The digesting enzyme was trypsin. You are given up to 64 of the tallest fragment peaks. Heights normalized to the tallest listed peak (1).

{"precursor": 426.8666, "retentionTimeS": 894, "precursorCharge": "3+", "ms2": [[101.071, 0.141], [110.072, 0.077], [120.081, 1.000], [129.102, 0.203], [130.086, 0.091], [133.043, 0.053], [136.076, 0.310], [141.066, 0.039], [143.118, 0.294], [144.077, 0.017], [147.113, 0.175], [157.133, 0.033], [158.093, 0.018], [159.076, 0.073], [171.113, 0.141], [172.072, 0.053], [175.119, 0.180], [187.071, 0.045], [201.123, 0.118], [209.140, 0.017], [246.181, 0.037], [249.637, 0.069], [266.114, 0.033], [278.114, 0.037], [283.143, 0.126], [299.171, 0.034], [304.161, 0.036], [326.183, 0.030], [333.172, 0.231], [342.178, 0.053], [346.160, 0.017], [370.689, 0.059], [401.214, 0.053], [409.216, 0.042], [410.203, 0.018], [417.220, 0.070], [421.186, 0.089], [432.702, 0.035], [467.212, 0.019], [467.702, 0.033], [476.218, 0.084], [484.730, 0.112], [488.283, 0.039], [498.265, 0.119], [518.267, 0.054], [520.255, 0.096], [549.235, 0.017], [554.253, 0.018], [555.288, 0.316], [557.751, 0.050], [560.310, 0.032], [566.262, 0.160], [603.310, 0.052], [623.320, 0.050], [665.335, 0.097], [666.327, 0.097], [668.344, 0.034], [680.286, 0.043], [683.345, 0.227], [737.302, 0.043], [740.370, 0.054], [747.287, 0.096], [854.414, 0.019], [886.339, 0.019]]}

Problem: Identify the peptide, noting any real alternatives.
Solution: FYNNHDNQVK - confident

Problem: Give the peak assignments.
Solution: 101.071 imm Q | 110.072 imm H | 120.081 imm F | 129.102 y1-H2O | 130.086 y1-NH3 | 136.076 imm Y | 147.113 y1 | 246.181 y2 | 278.114 int. YN | 283.143 a2 | 342.178 int. NQV | 370.689 y6^2 | 476.218 y8-NH3^2 | 484.730 y8^2 | 488.283 y4 | 557.751 y9-NH3^2 | 566.262 y9^2 | 603.310 y5 | 740.370 y6 | 854.414 y7
Probably co-isolated: NGC(cam)VMDR/2 at m/z 426.18, with 172.072 b2 | 175.119 y1 | 421.186 y3 | 520.255 y4 | 680.286 y5 | 737.302 y6